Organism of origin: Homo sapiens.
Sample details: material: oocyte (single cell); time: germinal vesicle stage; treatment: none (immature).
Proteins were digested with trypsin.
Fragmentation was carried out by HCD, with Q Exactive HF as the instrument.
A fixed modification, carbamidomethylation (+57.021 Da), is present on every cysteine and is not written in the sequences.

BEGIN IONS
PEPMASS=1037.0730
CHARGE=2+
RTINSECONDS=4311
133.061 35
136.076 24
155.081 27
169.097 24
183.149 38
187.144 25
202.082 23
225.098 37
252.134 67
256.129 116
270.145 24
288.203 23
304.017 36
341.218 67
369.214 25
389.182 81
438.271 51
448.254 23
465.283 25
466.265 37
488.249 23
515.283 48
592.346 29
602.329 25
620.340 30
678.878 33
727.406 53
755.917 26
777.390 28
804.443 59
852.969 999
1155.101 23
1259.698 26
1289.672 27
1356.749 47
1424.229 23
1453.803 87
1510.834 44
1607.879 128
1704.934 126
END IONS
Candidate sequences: {"TGPLPPGPPPEIVIYQELR": "very likely"}
Calculated mass: 2072.1306 Da; Precursor error: +0.4 ppm; Explained intensity: 81%; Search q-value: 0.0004; Protein: Prostaglandin reductase 1 (PTGR1, Q14914); Protein's organism: Homo sapiens
Fragment assignments: y15^2 852.969, y14 1607.879, y15 1704.934, b3 256.129, y12 1453.803, int. PPG 252.134, a4 341.218, y14^2 804.443, y12^2 727.406, a5 438.271, y11 1356.749, y13 1510.834, b5 466.265, y11^2 678.878, b7 620.340, a7 592.346, int. GP 155.081, y13^2 755.917, y10 1259.698, b7-H2O 602.329, b4 369.214, Y immonium 136.076, y2 288.203, b5-H2O 448.254